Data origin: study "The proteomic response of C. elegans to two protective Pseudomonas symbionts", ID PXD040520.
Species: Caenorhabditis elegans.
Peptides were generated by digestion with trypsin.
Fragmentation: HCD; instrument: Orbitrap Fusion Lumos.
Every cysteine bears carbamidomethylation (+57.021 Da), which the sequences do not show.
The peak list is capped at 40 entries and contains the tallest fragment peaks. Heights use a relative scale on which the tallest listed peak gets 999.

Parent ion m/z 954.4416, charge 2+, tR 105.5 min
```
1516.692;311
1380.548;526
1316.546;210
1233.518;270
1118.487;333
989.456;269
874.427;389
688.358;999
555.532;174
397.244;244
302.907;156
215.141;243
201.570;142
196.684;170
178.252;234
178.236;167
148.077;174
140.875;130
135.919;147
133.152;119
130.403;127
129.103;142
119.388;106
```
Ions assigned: y6+ 688.358, y8+ +GE 874.427, y9+ +D 989.456, y10+ +E 1118.487, y11+ +D 1233.518, y12+ +M(ox) 1380.548, b2+ +LT 215.141, y1-H2O+ 129.103, b4-H2O+ 397.244
Match: LTISIM(ox)DEDGEPTDEVK, 90%
Elemental formula: C79H130N18O34S
Calculated monoisotopic mass: 1906.8718 Da
Precursor mass error: -1.6 ppm
Bond coverage: 7 of 16
From protein: Protein hsr-9 (hsr-9, Q7JKP6)
Location: 818-834